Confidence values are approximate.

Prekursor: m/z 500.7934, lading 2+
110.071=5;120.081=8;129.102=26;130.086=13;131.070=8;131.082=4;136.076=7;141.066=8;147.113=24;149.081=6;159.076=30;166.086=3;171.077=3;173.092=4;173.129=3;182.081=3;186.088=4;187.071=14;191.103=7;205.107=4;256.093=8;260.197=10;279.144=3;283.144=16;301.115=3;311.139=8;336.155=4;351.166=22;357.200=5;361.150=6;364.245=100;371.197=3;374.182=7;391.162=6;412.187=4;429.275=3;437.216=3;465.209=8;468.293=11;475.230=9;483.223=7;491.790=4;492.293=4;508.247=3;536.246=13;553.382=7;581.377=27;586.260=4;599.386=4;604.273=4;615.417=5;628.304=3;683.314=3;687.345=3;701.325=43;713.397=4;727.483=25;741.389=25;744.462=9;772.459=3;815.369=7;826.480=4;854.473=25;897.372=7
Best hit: GTDPRTILK 99%
Theoretical neutral mass: 999.5713 Da | Precursor mass error: +1.0 ppm | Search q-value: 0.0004 | From protein: NAD-dependent protein deacetylase sirtuin-1 (SIRT1, Q96EB6) | Protein positions: 195-203 | Protein's organism: Homo sapiens | Precursor neutral mass: 999.572 Da | Order taken from the database: G1-T2, P4-T6
Fragment assignments: y1 +K (147.11), y2 +L (260.20), y6 (727.48), y6 2+ (364.25), b2 +GT (159.08), b6 (628.30), b7 +I (741.39), b7 2+ (371.20), b8 +L (854.47), y1-H2O (129.10), y1-NH3 (130.09), b2-H2O (141.07), b3-H2O (256.09), a2 (131.08), a7 (713.40), a8 (826.48), p-H2O 2+ (491.79), internal PRTI (468.29), internal PRTIL (581.38), p-H2O 2+ isotope (492.29)

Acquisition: This one is from Homo sapiens. Experimental condition: extract: HLA-I bound peptides (immunoprecipitation). Undigested sample; no protease applied. Fragmentation by HCD; spectra measured on Orbitrap Fusion Lumos.